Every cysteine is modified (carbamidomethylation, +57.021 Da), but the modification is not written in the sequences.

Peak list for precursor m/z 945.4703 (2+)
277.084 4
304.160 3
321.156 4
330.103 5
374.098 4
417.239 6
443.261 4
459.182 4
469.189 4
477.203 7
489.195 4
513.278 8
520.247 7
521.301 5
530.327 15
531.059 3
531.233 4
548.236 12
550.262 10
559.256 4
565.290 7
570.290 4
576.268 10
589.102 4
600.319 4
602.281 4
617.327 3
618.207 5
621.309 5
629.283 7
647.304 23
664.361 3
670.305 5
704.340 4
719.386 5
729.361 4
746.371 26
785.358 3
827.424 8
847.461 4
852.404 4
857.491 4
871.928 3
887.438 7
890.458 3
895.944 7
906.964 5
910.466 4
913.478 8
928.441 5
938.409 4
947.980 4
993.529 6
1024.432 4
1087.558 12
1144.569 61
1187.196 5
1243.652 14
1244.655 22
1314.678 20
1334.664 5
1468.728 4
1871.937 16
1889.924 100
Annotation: 304.16 y2 | 417.24 y3 | 530.33 y4 | 576.27 b5 | 647.30 b6 | 746.37 b7 | 887.44 y16-NH3^2+ | 895.94 y16^2+ | 913.48 parent-CH4SO^2+ | 1087.56 y9 | 1144.57 y10 | 1243.65 y11 | 1314.68 y12
Proposed sequence: VSEM[Oxidation]LAVGDDDLVILER, confident, 99%
Modifications: oxidation on M4
Chemical formula: C80H136N20O30S
Precursor neutral mass: 1888.926 Da

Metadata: Protein cleavage by trypsin. The instrument in this experiment was timsTOF Pro.